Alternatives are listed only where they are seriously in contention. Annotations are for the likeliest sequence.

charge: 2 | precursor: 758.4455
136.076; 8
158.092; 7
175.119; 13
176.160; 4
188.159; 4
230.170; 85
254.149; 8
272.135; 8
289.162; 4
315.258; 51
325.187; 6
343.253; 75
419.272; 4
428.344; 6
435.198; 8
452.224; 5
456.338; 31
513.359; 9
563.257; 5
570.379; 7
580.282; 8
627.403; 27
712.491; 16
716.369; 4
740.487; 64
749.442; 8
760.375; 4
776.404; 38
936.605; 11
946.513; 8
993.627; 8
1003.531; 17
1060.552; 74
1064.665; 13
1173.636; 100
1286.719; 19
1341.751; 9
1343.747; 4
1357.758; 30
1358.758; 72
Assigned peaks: y(1) +R (175.119), y(3) +GG (289.162), y(4) +Y (452.224), y(6) +GA (580.282), y(8) +PV (776.404), y(10) +GL (946.513), y(11) +G (1003.531), y(12) +G (1060.552), y(13) +I (1173.636), b(1) +(+229.16)-I (343.253), b(2) +I (456.338), b(3) +G (513.359), b(4) +G (570.379), b(5) +G (627.403), b(6) +L (740.487), b(8) +PV (936.605), b(9) +G (993.627), b(10) +A (1064.665), y(1)-NH3 (158.092), y(3)-NH3 (272.135), y(4)-NH3 (435.198), y(6)-NH3 (563.257), a(1) (315.258), a(2) (428.344), a(6) (712.491), parent-H2O++ (749.442), int. PVG (254.149), int. GGLP (325.187), Imm-Y (136.076), intact tag (230.170)
Hits:
* (+229.16)-IIGGGLPVGAYGGR (0.99)
Mods: a TMT 6/10/11-plex tag on the N-terminus
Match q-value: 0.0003

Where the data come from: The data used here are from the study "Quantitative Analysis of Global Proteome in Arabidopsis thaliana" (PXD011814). The sample analysed here came from Arabidopsis thaliana. Quantitative proteomics of Arabidopsis thaliana seedlings comparing the gr1 mutant with wild type. Samples were TMT 6-plex labelled, pooled and fractionated by high pH reverse-phase HPLC, so each run is one fraction of the mixed sample. Liquid nitrogen grinding, urea lysis, TCA precipitation, trypsin digestion, TMT 6-plex labelling, high pH RP-HPLC into 18 fractions, nanoLC-MS/MS on Q Exactive with EASY-nLC 1000. Experimental condition: material: seedling. The protease used was trypsin. Note that the data were acquired on Q Exactive with HCD fragmentation.